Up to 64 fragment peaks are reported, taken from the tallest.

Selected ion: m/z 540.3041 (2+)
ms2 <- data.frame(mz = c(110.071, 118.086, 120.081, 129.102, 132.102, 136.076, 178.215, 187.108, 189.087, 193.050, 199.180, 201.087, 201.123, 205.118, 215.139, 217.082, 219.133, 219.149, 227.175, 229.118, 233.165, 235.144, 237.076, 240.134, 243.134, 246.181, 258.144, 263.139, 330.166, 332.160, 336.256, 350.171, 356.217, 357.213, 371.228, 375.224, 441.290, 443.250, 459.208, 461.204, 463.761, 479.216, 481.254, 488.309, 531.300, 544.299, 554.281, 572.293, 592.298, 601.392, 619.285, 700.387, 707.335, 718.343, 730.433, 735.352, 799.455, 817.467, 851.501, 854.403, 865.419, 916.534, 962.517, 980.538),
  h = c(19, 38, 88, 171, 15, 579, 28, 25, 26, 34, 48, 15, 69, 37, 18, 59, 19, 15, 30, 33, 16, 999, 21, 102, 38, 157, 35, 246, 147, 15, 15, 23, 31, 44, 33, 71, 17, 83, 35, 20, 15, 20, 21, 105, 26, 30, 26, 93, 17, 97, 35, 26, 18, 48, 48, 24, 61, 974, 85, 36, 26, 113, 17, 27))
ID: YVSEILEKV - firm, 99%
PTMs: none
Explained intensity: 79%
Bonds covered: 8 of 8
From protein: Leucine-rich PPR motif-containing protein, mitochondrial (LRPPRC, P42704)
Residues: 320-328
Protein's organism: Homo sapiens
Precursor neutral mass: 1078.594 Da
Residues whose order the peaks leave open: none
Explained peaks:
  118.086 y1
  246.181 y2
  375.224 y3
  488.309 y4
  601.392 y5
  730.433 y6
  817.467 y7
  916.534 y8
  263.139 b2
  350.171 b3
  479.216 b4
  592.298 b5
  962.517 b8
  357.213 y3-18
  799.455 y7-18
  332.160 b3-18
  461.204 b4-18
  235.144 a2
  531.300 prec-18(2+)
  187.108 int(VS)
  189.087 int(SE-28)
  199.180 int(IL-28)
  215.139 int(EI-28)
  217.082 int(SE)
  227.175 int(IL)
  240.134 int(EK-18)
  243.134 int(EI)
  258.144 int(EK)
  330.166 int(SEI)
  356.217 int(EIL)
  371.228 int(LEK)
  443.250 int(SEIL)
  136.076 immonium Y

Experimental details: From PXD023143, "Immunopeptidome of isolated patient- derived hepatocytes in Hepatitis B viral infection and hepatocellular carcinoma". Sample source (organism): Homo sapiens. These peptides were analyzed without prior protease digestion. Instrument: Orbitrap Fusion Lumos; fragmentation: HCD.